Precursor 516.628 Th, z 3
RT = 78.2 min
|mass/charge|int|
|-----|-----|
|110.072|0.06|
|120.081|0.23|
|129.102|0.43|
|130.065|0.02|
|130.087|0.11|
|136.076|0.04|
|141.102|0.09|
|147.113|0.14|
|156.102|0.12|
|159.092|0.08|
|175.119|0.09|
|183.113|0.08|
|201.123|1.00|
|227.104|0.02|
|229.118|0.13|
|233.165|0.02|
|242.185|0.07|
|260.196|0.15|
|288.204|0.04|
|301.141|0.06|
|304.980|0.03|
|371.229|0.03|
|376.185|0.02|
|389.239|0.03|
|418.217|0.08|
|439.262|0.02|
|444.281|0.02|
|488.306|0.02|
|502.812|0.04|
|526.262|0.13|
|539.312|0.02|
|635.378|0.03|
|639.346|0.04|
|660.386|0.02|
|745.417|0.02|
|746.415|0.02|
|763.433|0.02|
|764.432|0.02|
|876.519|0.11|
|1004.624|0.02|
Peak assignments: 147.113: y1; 260.196: y2; 389.239: y3; 488.306: y4; 635.378: y5; 763.433: y6; 876.519: y7; 1004.624: y8; 502.812: y8++; 660.386: y11++; 229.118: b2; 129.102: y1-H2O; 130.087: y1-NH3; 242.185: y2-H2O; 371.229: y3-H2O; 745.417: y6-H2O; 746.415: y6-NH3; 201.123: a2; 376.185: int. FVE; 120.081: F immonium
Ranking:
1) DISDLKLQFVELK	99%
Modifications: none
Formula: C71H118N16O22
Share of listed intensity explained: 72%
Backbone bonds with an ion: 9 of 12
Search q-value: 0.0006

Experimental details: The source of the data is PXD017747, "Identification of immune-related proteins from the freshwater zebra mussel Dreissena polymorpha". This sample is of Dreissena polymorpha origin. The peptides result from digestion with trypsin. MS used: Q Exactive HF.